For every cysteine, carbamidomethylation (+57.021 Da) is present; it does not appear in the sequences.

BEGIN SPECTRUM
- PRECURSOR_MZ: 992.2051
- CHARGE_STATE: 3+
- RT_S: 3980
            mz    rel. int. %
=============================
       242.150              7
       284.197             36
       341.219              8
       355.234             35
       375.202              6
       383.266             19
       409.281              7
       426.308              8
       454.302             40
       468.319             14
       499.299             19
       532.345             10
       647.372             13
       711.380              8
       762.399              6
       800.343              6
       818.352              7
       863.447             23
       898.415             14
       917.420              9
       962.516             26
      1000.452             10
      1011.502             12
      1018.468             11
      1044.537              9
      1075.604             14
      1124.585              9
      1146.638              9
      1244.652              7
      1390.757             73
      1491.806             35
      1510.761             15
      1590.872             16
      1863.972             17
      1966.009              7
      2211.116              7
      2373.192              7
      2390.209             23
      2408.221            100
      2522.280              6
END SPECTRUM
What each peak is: 2408.221 (y24); 1390.757 (y13); 454.302 (b5); 284.197 (b3); 1491.806 (y14); 962.516 (y9); 863.447 (y8); 2390.209 (y24-H2O); 383.266 (b4); 1863.972 (y18); 1590.872 (y15); 1075.604 (y10); 647.372 (y6); 532.345 (y5); 1146.638 (y11); 426.308 (a5); 762.399 (y7)
Best match: AVLVAIPTTSGTGSEVTPFAIVTDDKTGVK
Est. probability: 0.99
PTMs: none | Molecular formula: C132H220N32O45 | Precursor error: +0.8 ppm | Cleavages seen: 15 of 29 | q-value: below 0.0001 | Order not shown by the fragments: A1-L3, P7-T12, G13-E15, P18-F19, K26-K30

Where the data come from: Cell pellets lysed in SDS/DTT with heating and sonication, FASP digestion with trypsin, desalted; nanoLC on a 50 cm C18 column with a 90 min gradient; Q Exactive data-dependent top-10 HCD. Experimental condition: organism: Treponema phagedenis; material: cell pellet. Proteolysis: trypsin. Source instrument: Q Exactive.